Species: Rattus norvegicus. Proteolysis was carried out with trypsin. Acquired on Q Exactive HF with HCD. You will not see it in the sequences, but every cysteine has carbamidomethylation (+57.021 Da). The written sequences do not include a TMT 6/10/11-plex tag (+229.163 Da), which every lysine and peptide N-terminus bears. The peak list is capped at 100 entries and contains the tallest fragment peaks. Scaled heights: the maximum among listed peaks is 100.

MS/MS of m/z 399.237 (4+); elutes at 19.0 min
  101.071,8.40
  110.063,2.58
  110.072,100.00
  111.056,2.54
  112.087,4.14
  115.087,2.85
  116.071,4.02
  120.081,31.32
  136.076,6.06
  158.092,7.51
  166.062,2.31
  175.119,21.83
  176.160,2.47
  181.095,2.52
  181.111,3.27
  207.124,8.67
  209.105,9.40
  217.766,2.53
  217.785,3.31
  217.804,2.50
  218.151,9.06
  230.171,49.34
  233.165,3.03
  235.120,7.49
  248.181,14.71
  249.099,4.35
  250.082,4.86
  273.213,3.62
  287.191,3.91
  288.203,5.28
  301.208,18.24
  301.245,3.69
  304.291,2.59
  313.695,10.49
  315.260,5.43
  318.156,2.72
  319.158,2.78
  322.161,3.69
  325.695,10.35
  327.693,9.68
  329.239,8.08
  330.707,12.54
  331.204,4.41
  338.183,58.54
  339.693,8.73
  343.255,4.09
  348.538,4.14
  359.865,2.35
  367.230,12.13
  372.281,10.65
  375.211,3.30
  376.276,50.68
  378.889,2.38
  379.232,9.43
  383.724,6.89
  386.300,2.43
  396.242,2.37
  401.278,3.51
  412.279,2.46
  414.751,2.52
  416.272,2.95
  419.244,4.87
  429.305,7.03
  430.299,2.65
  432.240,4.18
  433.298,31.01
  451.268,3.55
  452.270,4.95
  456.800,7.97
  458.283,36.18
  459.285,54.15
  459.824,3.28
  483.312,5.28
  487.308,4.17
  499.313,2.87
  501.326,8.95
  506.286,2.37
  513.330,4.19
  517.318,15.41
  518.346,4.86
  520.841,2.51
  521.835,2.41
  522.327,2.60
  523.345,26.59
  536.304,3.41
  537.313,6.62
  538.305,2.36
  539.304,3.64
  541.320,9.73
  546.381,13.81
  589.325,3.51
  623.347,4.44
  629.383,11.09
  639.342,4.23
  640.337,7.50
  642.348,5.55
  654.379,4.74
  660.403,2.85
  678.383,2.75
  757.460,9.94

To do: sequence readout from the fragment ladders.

Precursor m/z 399.237 at 4+ works out to 1592.919 Da neutral mass.

y ions, from the C-terminus, starting at water plus a proton (19.018):
y1 376.276: +357.258 = K(+229.16)
y2 523.345: +147.069 = F
y3 660.403: +137.058 = H
y4 757.460: +97.057 = P
Remainder from the last y ion to MH+: 836.47 = a gap, left open

For the b series, read from the N-terminus and start from a proton (1.007):
b1 301.208: +300.201 = A with the terminal +229.16
b3 501.326: +200.118 = a gap (could be L/I + S, or T + V, in either order)
b4 629.383: +128.057 = Q

Given the precursor mass, the b ion at 629.383 and the y ion at 757.460 break bonds that are 208.09 apart: a gap (could be A + H, in either order)

What the steps support is A(200.118 Da)Q(208.09 Da)PHFK; they leave the rest open.

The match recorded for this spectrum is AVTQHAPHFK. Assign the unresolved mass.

Gap 200.118 -> VT (200.116)
Gap 208.09 -> HA (208.096)
Its calculated mass is 1592.919 Da, and the precursor gives 1592.919.

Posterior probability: 99%
What each peak is: 376.276 (y1); 523.345 (y2); 660.403 (y3); 330.707 (y3++); 757.460 (y4); 379.232 (y4++); 414.751 (y5++); 301.208 (b1); 501.326 (b3); 629.383 (b4); 383.724 (b5++); 419.244 (b6++); 536.304 (b8++); 589.325 (y8-NH3++); 483.312 (b3-H2O); 375.211 (b5-NH3++); 273.213 (a1); 372.281 (a2); 101.071 (imm(Q)); 110.072 (imm(H)); 120.081 (imm(F)); 230.171 (cleaved tag)